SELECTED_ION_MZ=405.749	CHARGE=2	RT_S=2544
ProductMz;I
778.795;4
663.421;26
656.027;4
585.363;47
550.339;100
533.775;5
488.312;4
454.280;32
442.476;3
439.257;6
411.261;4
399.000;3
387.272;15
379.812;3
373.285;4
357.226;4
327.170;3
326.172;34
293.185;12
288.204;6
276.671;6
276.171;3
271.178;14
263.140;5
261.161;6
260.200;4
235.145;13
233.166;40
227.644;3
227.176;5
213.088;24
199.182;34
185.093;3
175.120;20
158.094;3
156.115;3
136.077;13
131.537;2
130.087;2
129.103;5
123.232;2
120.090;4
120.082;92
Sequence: FLYVLR
ID confidence: high
Modifications: none
Chemical formula: C41H63N9O8
Monoisotopic mass: 809.4800 Da
Explained intensity: 56%
From protein: Elongator complex protein 4 (ELP4, Q96EB1)
Order taken from the database: none
Peak assignments:
| m/z | ion |
|---|---|
| 120.082 | immonium F |
| 136.077 | immonium Y |
| 158.094 | y1-NH3 |
| 175.120 | y1 |
| 233.166 | a2 |
| 235.145 | internal YV-CO |
| 261.161 | b2 |
| 263.140 | internal YV |
| 271.178 | y2-NH3 |
| 288.204 | y2 |
| 387.272 | y3 |
| 550.339 | y4 |
| 663.421 | y5 |

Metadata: Taxon: Homo sapiens. Proteolytic enzyme: trypsin. Fragmentation was done with HCD.